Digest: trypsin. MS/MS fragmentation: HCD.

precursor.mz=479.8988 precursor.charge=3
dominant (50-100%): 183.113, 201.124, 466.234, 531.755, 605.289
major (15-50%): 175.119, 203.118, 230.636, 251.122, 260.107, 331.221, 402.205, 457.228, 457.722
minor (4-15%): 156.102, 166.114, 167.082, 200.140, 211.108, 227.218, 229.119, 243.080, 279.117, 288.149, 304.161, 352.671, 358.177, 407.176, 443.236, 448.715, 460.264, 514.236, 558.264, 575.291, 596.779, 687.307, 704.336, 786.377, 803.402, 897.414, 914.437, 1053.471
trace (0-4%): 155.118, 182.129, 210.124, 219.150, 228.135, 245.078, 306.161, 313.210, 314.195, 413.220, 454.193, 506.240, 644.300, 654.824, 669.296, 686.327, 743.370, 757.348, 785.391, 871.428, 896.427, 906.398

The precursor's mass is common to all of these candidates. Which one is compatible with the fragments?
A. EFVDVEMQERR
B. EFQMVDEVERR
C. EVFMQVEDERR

Choice C (EVFMQVEDERR).

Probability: 99%
Peaks accounted for:
y2^2 166.114
y1 175.119
int. QV-28 200.140
a2 201.124
b2-18 211.108
int. QV 228.135
b2 229.119
y3^2 230.636
int. ED 245.078
int. FM-28 251.122
int. MQ 260.107
int. FM 279.117
y4^2 288.149
y2-18 313.210
y2-17 314.195
y2 331.221
y5^2 352.671
b3-18 358.177
y6^2 402.205
int. FMQ 407.176
y3-17 443.236
y7-18^2 457.228
y7-17^2 457.722
y3 460.264
y7^2 466.234
y8^2 531.755
y4-17 558.264
y4 575.291
y9-17^2 596.779
y9^2 605.289
y10^2 654.824
y5-18 686.327
y5-17 687.307
y5 704.336
y6-18 785.391
y6-17 786.377
y6 803.402
y7-17 914.437